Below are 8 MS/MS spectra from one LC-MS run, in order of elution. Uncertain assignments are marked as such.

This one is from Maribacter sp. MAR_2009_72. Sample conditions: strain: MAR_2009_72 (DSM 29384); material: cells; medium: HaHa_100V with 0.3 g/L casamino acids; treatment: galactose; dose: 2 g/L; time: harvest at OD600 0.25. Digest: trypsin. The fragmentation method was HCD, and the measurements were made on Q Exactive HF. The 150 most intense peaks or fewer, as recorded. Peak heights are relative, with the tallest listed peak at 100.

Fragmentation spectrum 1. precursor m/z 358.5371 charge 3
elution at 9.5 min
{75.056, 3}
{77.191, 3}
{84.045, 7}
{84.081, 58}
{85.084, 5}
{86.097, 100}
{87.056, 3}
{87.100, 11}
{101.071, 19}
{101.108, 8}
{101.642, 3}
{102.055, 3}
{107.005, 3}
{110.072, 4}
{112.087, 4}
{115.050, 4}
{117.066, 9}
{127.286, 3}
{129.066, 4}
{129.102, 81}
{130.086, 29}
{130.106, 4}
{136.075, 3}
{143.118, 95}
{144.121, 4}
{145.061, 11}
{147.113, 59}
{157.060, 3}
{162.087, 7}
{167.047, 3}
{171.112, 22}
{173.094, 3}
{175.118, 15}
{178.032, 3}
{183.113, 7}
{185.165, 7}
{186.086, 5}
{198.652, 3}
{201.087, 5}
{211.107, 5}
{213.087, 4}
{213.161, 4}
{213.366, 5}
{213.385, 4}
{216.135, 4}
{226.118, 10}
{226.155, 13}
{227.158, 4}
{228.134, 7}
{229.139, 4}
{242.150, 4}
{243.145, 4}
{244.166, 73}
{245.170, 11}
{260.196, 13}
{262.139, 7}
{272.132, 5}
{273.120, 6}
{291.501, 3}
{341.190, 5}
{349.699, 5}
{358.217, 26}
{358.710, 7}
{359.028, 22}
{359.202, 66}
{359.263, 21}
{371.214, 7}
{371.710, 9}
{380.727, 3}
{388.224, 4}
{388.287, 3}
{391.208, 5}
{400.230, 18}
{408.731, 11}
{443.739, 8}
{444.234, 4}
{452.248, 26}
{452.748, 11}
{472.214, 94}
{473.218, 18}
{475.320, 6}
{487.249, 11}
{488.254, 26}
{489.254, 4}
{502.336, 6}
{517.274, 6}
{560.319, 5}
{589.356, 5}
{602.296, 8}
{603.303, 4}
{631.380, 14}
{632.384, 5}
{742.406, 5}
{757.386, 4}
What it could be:
- AVSGQENKIK (prob. 0.98)
Theoretical neutral mass: 1072.5877 Da; Bond coverage: 7 of 9
Annotation: 147.113 [y1 +K] | 260.196 [y2 +I] | 388.287 [y3 +K] | 502.336 [y4 +N] | 631.380 [y5 +E] | 408.731 [y7(2+) +GQ] | 452.248 [y8(2+) +S] | 171.112 [b2 +AV] | 129.102 [y1-H2O] | 130.086 [y1-NH3] | 742.406 [y6-NH3] | 371.214 [y6-H2O(2+)] | 371.710 [y6-NH3(2+)] | 443.739 [y8-NH3(2+)] | 143.118 [a2] | 273.120 [int. SGQ] | 84.045 [Imm-E-H2O] | 84.081 [Imm-K-NH3] | 86.097 [Imm-L/I] | 87.056 [Imm-N] | 101.071 [Imm-Q] | 101.108 [Imm-K] | 102.055 [Imm-E] | 85.084 [Imm-K-NH3 M+1] | 87.100 [Imm-L/I M+1] | 130.106 [y1-H2O M+1] | 144.121 [a2 M+1] | 452.748 [y8(2+) M+1] | 632.384 [y5 M+1]

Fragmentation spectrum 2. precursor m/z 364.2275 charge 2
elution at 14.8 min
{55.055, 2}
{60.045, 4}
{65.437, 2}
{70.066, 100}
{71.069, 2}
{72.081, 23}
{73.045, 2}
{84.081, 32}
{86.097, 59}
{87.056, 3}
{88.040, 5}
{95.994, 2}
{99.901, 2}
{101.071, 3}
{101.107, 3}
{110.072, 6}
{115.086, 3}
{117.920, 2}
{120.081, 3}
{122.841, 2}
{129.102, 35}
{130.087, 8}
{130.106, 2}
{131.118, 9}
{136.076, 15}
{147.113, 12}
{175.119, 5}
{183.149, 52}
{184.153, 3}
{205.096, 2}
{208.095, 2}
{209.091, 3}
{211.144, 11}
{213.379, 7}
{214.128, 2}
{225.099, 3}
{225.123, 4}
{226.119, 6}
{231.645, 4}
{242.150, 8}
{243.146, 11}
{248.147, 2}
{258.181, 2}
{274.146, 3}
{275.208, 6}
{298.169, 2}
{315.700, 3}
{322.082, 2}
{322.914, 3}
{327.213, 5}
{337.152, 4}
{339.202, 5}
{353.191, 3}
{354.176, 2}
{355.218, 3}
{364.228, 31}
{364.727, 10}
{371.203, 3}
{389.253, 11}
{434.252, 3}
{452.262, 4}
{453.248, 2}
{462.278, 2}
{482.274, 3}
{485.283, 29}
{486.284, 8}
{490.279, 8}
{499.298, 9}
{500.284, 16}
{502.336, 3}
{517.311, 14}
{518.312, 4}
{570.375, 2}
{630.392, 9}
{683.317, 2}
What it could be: none found

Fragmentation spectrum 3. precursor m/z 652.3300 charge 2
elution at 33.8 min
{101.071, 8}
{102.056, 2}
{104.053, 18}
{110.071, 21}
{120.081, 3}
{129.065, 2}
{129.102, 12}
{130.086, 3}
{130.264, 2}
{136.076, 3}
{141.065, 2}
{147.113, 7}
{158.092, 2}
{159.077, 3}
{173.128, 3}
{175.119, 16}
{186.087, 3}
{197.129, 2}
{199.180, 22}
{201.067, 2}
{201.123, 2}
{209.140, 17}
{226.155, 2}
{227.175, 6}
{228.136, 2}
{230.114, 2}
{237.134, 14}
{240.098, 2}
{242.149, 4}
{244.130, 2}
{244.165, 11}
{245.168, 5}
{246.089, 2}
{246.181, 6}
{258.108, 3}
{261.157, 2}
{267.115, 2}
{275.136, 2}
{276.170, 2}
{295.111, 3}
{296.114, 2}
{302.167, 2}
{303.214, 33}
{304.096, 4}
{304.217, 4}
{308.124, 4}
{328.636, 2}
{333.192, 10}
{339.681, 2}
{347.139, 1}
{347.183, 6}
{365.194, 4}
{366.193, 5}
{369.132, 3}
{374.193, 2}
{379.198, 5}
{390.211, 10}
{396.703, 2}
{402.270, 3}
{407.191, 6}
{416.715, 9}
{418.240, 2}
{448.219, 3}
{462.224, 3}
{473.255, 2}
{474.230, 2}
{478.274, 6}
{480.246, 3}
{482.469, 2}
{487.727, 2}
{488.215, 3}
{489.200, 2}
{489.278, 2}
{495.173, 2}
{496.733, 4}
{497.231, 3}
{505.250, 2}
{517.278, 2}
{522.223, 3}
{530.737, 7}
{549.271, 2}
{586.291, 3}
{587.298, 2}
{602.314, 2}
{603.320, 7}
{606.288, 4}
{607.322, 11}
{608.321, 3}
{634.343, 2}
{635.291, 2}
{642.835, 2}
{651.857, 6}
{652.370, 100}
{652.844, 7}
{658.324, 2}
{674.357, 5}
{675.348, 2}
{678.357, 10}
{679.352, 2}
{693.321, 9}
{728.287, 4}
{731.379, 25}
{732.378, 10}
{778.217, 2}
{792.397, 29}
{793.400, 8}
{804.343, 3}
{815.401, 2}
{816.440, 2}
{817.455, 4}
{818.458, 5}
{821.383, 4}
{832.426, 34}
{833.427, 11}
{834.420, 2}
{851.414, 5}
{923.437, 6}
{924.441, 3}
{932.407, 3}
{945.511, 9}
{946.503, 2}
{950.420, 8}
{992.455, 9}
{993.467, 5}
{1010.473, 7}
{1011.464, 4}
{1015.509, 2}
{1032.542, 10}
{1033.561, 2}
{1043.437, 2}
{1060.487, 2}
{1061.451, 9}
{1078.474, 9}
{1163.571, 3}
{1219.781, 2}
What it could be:
- LIQQQSGTDWK (prob. 0.90)
Theoretical neutral mass: 1302.6568 Da; Bond coverage: 8 of 10
Annotation: 147.113 [y1 +K] | 333.192 [y2 +W] | 448.219 [y3 +D] | 549.271 [y4 +T] | 606.288 [y5 +G] | 693.321 [y6 +S] | 821.383 [y7 +Q] | 227.175 [b2 +LI] | 129.102 [y1-H2O] | 130.086 [y1-NH3] | 932.407 [y8-NH3] | 530.737 [y9-NH3(2+)] | 199.180 [a2] | 101.071 [Imm-Q]

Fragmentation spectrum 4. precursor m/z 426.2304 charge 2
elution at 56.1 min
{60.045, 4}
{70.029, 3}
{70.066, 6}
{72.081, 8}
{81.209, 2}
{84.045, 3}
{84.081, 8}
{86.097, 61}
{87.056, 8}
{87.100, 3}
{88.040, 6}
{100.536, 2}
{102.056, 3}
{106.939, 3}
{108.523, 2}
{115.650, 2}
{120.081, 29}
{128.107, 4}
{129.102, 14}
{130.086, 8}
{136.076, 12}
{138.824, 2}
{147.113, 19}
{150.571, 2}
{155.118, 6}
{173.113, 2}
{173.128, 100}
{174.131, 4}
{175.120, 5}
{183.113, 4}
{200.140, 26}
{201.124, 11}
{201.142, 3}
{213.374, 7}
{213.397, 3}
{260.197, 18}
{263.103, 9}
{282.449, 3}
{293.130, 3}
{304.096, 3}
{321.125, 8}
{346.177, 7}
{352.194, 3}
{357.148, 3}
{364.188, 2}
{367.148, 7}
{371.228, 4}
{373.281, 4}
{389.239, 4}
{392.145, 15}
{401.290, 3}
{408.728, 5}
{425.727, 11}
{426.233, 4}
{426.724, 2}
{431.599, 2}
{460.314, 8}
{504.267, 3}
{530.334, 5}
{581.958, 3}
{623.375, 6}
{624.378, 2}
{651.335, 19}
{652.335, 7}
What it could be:
- SIFDEIK (prob. 0.90)
Theoretical neutral mass: 850.4436 Da; Bond coverage: 5 of 6
Annotation: 147.113 [y1 +K] | 260.197 [y2 +I] | 389.239 [y3 +E] | 504.267 [y4 +D] | 651.335 [y5 +F] | 201.124 [b2 +SI] | 129.102 [y1-H2O] | 130.086 [y1-NH3] | 371.228 [y3-H2O] | 183.113 [b2-H2O] | 60.045 [a1] | 173.128 [a2] | 263.103 [int. FD] | 392.145 [int. FDE] | 84.045 [Imm-E-H2O] | 84.081 [Imm-K-NH3] | 86.097 [Imm-L/I] | 88.040 [Imm-D] | 102.056 [Imm-E] | 120.081 [Imm-F] | 87.100 [Imm-L/I M+1] | 174.131 [a2 M+1] | 652.335 [y5 M+1]

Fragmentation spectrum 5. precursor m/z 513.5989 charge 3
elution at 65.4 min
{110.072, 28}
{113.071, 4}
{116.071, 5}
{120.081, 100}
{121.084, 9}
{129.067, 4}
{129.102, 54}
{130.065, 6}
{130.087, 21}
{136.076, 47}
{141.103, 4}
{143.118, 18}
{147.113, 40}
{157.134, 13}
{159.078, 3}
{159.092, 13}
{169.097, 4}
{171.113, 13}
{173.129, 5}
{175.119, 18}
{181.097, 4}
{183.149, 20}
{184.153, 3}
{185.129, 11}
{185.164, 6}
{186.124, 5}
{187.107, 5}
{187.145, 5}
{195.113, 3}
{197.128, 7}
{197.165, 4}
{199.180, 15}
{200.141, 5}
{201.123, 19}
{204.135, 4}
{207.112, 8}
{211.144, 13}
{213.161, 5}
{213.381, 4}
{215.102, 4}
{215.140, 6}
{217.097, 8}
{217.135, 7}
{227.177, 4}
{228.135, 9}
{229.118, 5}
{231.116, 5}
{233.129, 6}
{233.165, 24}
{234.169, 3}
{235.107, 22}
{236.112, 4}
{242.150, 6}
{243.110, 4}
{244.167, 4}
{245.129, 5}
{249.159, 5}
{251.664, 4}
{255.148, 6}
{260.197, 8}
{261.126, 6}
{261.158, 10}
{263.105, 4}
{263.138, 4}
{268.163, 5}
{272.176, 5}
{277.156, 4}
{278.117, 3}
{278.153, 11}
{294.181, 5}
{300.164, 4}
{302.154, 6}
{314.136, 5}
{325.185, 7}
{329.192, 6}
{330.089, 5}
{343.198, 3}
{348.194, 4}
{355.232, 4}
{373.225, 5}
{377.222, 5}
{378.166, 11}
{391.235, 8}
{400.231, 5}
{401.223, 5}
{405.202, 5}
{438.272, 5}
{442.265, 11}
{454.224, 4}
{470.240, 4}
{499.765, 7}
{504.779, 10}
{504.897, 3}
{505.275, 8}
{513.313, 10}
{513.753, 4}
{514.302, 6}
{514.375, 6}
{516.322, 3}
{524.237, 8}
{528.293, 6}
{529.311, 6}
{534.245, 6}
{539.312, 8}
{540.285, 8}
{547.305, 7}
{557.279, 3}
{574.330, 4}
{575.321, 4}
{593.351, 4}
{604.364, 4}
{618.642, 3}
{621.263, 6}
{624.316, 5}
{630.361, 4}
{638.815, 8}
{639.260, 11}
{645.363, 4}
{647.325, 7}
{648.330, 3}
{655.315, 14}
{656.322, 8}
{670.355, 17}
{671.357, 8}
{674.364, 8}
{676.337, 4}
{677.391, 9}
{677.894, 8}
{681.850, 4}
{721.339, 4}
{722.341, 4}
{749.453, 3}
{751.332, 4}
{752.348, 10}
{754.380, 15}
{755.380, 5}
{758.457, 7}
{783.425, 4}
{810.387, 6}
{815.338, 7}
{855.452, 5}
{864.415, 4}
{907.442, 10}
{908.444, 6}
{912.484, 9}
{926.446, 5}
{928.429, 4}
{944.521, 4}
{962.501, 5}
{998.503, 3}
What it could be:
- DKVTPMIVDYVMK (prob. 0.90)
Theoretical neutral mass: 1537.7884 Da; Bond coverage: 8 of 12
Annotation: 147.113 [y1 +K] | 278.153 [y2 +M] | 377.222 [y3 +V] | 540.285 [y4 +Y] | 655.315 [y5 +D] | 754.380 [y6 +V] | 998.503 [y8 +MI] | 343.198 [b3 +DKV] | 129.102 [y1-H2O] | 130.087 [y1-NH3] | 261.126 [y2-NH3] | 325.185 [b3-H2O] | 136.076 [Imm-Y] | 656.322 [y5 M+1] | 755.380 [y6 M+1]

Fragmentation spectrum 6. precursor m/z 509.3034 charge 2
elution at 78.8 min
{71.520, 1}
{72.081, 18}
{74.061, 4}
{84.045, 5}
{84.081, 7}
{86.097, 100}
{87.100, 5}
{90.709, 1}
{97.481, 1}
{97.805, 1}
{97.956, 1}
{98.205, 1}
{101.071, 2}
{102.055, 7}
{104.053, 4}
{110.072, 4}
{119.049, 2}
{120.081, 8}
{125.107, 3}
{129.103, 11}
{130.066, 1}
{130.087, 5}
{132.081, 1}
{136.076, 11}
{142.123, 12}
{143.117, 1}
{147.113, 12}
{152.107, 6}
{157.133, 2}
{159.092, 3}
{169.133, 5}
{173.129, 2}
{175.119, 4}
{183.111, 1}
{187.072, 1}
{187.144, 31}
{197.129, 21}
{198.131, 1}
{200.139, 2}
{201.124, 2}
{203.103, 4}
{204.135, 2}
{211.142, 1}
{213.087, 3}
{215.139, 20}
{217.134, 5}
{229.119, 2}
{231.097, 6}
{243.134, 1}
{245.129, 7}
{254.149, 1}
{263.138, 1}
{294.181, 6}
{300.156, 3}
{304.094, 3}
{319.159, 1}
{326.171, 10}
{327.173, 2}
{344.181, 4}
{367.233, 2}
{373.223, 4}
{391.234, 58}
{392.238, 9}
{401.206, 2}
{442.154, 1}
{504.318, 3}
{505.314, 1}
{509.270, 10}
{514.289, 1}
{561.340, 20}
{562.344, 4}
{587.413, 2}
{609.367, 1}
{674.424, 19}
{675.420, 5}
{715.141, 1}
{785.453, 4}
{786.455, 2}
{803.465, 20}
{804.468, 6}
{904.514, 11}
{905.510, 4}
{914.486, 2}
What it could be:
- TLEISKAQK (prob. 0.55)
- anything else (prob. 0.45)
Annotation: 147.113 [y1 +K] | 561.340 [y5] | 674.424 [y6 +I] | 803.465 [y7 +E] | 215.139 [b2 +TL] | 344.181 [b3 +E] | 129.103 [y1-H2O] | 130.087 [y1-NH3] | 785.453 [y7-H2O] | 197.129 [b2-H2O] | 326.171 [b3-H2O] | 74.061 [a1] | 187.144 [a2] | 173.129 [int. IS-CO] | 183.111 [int. IS-H2O] | 200.139 [int. KA] | 201.124 [int. IS] | 243.134 [int. LE] | 84.045 [Imm-E-H2O] | 84.081 [Imm-K-NH3] | 86.097 [Imm-L/I] | 101.071 [Imm-Q] | 102.055 [Imm-E] | 87.100 [Imm-L/I M+1] | 198.131 [b2-H2O M+1] | 327.173 [b3-H2O M+1] | 562.344 [y5 M+1] | 786.455 [y7-H2O M+1] | 804.468 [y7 M+1]

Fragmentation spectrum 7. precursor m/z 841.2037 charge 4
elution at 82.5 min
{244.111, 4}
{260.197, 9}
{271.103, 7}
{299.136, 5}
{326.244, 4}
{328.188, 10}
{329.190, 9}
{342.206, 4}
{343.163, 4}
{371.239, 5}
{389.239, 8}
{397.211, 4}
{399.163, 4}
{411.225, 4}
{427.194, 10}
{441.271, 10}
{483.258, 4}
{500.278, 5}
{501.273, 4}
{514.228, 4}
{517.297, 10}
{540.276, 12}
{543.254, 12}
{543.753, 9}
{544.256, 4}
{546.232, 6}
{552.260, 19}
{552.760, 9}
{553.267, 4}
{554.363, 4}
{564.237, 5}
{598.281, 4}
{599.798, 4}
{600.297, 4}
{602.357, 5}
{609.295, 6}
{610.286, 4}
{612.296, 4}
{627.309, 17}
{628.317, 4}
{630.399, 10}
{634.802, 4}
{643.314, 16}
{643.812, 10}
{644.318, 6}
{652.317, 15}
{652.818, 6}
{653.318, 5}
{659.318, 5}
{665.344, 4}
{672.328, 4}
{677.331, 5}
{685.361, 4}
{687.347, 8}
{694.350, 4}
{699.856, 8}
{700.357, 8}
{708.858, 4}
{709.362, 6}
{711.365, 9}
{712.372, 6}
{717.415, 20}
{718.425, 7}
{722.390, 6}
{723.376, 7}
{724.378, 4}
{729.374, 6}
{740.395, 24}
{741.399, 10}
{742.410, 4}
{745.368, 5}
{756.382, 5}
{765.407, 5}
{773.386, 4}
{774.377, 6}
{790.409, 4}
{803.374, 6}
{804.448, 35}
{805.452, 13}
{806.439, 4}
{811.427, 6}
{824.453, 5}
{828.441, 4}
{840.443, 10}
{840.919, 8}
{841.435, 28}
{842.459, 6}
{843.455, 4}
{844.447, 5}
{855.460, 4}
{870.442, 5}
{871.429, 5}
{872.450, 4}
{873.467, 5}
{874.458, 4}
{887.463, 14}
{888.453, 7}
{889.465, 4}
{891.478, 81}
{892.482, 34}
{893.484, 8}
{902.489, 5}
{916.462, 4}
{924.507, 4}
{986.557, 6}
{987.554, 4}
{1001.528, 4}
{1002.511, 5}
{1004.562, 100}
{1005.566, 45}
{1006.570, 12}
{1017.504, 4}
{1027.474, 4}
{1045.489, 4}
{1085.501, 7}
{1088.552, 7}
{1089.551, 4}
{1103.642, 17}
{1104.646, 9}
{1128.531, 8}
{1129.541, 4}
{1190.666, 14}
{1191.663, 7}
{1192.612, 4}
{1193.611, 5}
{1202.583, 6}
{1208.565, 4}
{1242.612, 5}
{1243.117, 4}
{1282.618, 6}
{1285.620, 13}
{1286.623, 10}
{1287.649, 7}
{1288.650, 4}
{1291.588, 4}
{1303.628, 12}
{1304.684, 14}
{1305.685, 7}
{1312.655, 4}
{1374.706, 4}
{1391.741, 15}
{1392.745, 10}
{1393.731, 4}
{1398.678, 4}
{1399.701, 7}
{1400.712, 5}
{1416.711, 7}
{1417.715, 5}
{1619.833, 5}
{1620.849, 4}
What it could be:
- ISPNSQIFSNNTLLVLDLSNSVLSSSLQELK at M+1 (prob. 0.90)
Theoretical neutral mass: 3359.7824 Da; Bond coverage: 16 of 30
Annotation: 260.197 [y2 +LK] | 389.239 [y3 +E] | 517.297 [y4 +Q] | 717.415 [y6 +SL] | 804.448 [y7 +S] | 891.478 [y8 +S] | 1004.562 [y9 +L] | 1103.642 [y10 +V] | 1190.666 [y11 +S] | 1391.741 [y13 +SN] | 627.309 [b6] | 740.395 [b7 +I] | 887.463 [b8 +F] | 1202.583 [b11 +SNN] | 1303.628 [b12 +T] | 1416.711 [b13 +L] | 873.467 [y8-H2O] | 874.458 [y8-NH3] | 986.557 [y9-H2O] | 1374.706 [y13-NH3] | 609.295 [b6-H2O] | 610.286 [b6-NH3] | 722.390 [b7-H2O] | 870.442 [b8-NH3] | 1285.620 [b12-H2O] | 299.136 [int. SPN] | 326.244 [int. LLV] | 328.188 [int. VLD] | 427.194 [int. PNSQ] | 441.271 [int. LVLD] | 540.276 [int. PNSQI] | 687.347 [int. PNSQIF] | 628.317 [b6 M+1] | 741.399 [b7 M+1] | 742.410 [b7 M+2] | 805.452 [y7 M+1] | 892.482 [y8 M+1] | 893.484 [y8 M+2] | 987.554 [y9-H2O M+1] | 1005.566 [y9 M+1] | 1006.570 [y9 M+2] | 1104.646 [y10 M+1] | 1191.663 [y11 M+1] | 1286.623 [b12-H2O M+1] | 1392.745 [y13 M+1] | 1417.715 [b13 M+1]

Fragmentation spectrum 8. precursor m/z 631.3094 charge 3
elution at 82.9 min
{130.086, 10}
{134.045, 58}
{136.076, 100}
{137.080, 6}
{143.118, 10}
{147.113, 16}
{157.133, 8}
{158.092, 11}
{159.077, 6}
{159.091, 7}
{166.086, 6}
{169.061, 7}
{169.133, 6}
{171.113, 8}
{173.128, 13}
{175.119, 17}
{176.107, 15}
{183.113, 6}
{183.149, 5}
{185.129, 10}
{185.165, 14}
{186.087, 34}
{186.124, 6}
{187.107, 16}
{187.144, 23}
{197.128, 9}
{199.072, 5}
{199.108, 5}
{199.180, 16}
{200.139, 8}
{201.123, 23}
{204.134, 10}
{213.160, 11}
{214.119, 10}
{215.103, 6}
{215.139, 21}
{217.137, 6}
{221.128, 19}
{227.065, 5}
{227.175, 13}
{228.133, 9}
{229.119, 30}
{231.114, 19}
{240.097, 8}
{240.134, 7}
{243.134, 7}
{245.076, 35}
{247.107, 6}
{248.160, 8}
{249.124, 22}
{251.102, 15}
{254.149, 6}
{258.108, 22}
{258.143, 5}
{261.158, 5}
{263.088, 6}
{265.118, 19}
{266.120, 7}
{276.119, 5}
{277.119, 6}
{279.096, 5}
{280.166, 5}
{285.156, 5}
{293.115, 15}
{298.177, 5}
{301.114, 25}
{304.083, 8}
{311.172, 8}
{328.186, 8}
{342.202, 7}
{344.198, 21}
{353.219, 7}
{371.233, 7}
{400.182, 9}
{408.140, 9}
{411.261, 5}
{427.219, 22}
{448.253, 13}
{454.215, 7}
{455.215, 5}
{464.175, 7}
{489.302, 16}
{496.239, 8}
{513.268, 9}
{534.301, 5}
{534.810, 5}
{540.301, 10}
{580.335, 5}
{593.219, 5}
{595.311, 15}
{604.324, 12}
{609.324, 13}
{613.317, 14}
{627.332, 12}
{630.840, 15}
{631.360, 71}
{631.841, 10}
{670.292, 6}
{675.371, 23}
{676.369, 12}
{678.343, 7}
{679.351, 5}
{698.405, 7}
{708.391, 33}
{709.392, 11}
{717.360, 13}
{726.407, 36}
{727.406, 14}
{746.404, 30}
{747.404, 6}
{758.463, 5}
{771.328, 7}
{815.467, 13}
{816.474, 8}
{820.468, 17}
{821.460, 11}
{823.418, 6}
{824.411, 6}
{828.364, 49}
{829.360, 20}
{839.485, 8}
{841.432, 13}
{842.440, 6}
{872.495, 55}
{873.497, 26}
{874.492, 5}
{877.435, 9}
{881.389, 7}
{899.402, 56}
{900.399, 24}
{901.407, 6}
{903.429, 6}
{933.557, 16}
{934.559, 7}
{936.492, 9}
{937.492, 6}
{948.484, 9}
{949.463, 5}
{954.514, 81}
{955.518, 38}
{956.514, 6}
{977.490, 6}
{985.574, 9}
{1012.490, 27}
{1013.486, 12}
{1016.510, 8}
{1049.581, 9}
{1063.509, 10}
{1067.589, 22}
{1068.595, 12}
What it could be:
- IPTVESVIDLVNADYED (prob. 0.85)
- anything else (prob. 0.15)
Theoretical neutral mass: 1890.9099 Da; Bond coverage: 9 of 16
Annotation: 134.045 [y1 +D] | 263.088 [y2 +E] | 411.261 [b4] | 540.301 [b5 +E] | 627.332 [b6 +S] | 726.407 [b7 +V] | 839.485 [b8 +I] | 954.514 [b9 +D] | 1067.589 [b10 +L] | 245.076 [y2-H2O] | 408.140 [y3-H2O] | 609.324 [b6-H2O] | 708.391 [b7-H2O] | 936.492 [b9-H2O] | 1049.581 [b10-H2O] | 183.149 [a2] | 698.405 [a7] | 280.166 [int. PTV-H2O] | 285.156 [int. VNA] | 298.177 [int. PTV] | 301.114 [int. NAD] | 328.186 [int. VID] | 342.202 [int. IDL] | 400.182 [int. VNAD] | 427.219 [int. PTVE] | 464.175 [int. NADY] | 613.317 [int. PTVESV] | 136.076 [Imm-Y] | 137.080 [Imm-Y M+1] | 709.392 [b7-H2O M+1] | 727.406 [b7 M+1] | 937.492 [b9-H2O M+1] | 955.518 [b9 M+1] | 956.514 [b9 M+2] | 1068.595 [b10 M+1]